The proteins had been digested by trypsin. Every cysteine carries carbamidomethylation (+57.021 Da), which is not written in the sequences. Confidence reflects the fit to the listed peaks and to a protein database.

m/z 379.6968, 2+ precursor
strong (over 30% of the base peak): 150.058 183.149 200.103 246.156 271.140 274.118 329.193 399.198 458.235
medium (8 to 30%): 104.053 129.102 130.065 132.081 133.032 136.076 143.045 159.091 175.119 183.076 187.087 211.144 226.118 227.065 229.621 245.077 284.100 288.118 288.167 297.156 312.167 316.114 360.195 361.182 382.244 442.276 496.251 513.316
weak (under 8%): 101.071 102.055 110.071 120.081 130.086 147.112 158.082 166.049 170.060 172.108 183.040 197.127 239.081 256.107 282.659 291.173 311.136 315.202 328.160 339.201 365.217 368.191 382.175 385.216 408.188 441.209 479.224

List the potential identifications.
* AQAQPIM | 0.90

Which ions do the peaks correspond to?
101.071 Q immonium, 104.053 M immonium, 150.058 y1, 172.108 a2, 183.076 b2-NH3, 200.103 b2, 271.140 b3, 297.156 internal AQP, 328.160 internal QAQ, 339.201 internal QPI, 360.195 y3, 382.175 b4-NH3, 399.198 b4, 479.224 b5-NH3, 496.251 b5

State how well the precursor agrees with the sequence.
The deviation from the calculated m/z of 379.6969 is -0.3 ppm.